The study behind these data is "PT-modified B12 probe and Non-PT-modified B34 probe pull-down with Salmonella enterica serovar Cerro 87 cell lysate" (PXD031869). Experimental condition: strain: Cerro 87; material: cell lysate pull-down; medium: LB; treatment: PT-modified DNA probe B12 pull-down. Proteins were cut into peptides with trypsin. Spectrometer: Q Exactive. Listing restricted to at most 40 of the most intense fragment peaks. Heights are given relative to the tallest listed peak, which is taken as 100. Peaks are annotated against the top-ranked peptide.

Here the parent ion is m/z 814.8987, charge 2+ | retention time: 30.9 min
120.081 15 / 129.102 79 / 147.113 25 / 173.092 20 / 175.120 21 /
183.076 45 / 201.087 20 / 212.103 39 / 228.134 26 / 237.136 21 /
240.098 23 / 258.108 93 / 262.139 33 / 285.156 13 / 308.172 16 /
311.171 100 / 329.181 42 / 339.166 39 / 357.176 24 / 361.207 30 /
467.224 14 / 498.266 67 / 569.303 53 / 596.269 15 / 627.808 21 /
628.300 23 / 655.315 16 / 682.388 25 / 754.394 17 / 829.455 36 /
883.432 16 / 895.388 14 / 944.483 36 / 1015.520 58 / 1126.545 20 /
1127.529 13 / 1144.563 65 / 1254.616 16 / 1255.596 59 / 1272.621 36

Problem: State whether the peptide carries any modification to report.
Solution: No modifications to list.

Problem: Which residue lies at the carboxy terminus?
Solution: K, that is, lysine.

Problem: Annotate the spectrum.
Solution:
  147.11 y1
  262.14 y2
  361.21 y3
  498.27 y4
  569.30 y5
  682.39 y6
  829.46 y7
  944.48 y8
  1015.52 y9
  1144.56 y10
  1272.62 y11
  201.09 b2
  258.11 b3
  357.18 b4
  129.10 y1-H2O
  1126.55 y10-H2O
  1127.53 y10-NH3
  1254.62 y11-H2O
  1255.60 y11-NH3
  627.81 y11-H2O^2
  628.30 y11-NH3^2
  183.08 b2-H2O
  240.10 b3-H2O
  339.17 b4-H2O
  467.22 b5-H2O
  596.27 b6-H2O
  173.09 a2
  329.18 a4
  228.13 internal VQ
  237.14 internal HV
  285.16 internal GVQ
  308.17 internal AHV
  120.08 immonium F

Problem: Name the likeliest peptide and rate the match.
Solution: EAGVQEADFLAHVDK (almost certain)

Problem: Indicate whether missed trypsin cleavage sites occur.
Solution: Missed cleavages: none.

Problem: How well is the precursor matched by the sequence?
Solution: The theoretical m/z is 814.8994, which gives an error of -0.8 ppm.